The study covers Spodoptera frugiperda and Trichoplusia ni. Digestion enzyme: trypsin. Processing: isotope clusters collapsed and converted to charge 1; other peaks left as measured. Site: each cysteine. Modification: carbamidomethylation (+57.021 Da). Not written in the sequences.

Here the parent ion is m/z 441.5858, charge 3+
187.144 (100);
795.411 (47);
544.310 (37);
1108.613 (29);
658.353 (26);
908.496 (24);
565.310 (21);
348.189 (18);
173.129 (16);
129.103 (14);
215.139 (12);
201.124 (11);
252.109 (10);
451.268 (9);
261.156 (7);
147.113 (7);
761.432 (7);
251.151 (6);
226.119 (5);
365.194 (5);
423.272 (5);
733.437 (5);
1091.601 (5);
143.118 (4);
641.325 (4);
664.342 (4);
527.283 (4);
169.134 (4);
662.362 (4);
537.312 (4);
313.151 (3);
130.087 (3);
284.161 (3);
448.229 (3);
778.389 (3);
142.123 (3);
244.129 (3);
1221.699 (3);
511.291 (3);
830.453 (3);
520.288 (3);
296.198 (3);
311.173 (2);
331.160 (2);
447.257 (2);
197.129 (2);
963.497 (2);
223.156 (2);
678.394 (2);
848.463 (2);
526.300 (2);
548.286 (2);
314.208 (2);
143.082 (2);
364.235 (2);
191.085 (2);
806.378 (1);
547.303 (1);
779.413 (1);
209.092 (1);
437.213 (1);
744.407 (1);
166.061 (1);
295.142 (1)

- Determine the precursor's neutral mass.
  Mass (neutral) 1321.736 Da, computed as (m/z − 1.00728) × 3.

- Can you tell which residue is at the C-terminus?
  Lysine, i.e. K.

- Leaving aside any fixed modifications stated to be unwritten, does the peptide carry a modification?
  Modifications to report: none.

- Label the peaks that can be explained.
  a2+ at 187.144; y7+ at 795.411; y5+ at 544.310; y10+ at 1108.613; y6+ at 658.353; y8+ at 908.496; y3+ at 348.189; LS-CO internal at 173.129; y1-H2O+ at 129.103; b2+ at 215.139; LS internal at 201.124; HN internal at 252.109; SLLH internal at 451.268; y2+ at 261.156; y1+ at 147.113; b7-H2O+ at 761.432; LH internal at 251.151; LHN internal at 365.194; y6-NH3+ at 641.325; y5-NH3+ at 527.283; y1-NH3+ at 130.087; b3-H2O+ at 284.161; HNPV internal at 448.229; y7-NH3+ at 778.389; y2-NH3+ at 244.129; y11+ at 1221.699; y9++ at 511.291; LSL-H2O internal at 296.198; NPV internal at 311.173; y3-NH3+ at 331.160; y4+ at 447.257; b2-H2O+ at 197.129; LH-CO internal at 223.156; y5-H2O+ at 526.300; LSL internal at 314.208; LLH internal at 364.235

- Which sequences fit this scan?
  TLSLLHNPVSNK
Probability correct: 0.99

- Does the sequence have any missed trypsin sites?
  There are none.

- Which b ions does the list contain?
  b2.